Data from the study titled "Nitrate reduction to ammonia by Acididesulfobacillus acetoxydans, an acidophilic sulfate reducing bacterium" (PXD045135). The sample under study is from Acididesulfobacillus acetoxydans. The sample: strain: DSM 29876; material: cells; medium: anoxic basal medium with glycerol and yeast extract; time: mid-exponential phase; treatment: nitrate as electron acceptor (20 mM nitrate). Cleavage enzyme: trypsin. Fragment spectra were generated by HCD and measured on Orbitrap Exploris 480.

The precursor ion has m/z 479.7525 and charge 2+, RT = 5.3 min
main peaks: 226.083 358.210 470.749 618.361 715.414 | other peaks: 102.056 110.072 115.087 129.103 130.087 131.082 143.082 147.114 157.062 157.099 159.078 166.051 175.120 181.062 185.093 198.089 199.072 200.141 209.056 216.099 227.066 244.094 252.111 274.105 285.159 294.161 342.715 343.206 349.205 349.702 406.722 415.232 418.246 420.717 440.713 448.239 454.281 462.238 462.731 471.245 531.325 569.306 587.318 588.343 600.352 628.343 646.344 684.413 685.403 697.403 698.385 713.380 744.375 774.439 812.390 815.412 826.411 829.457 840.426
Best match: ENPSLRDK, probability 0.99
Formula: C39H67N13O15 | Calculated mass: 957.4880 Da | Cleavages seen: 6 of 7 | Protein: Aminotransferase class I and II (DEACI_2848, A0A8S0Y3K8) | Neutral mass: 957.490 Da
Peaks accounted for:
* 102.056 = a1
* 129.103 = y1-H2O
* 130.087 = y1-NH3
* 147.114 = y1
* 157.099 = internal PS-CO
* 185.093 = internal PS
* 216.099 = a2
* 226.083 = b2-H2O
* 227.066 = b2-NH3
* 244.094 = b2
* 349.205 = y6-H2O++
* 358.210 = y6++
* 406.722 = y7-NH3++
* 415.232 = y7++
* 418.246 = y3
* 454.281 = internal PSLR
* 470.749 = p-H2O++
* 471.245 = p-NH3++
* 531.325 = y4
* 569.306 = internal PSLRD
* 600.352 = y5-H2O
* 618.361 = y5
* 697.403 = y6-H2O
* 698.385 = y6-NH3
* 715.414 = y6
* 812.390 = b7
* 829.457 = y7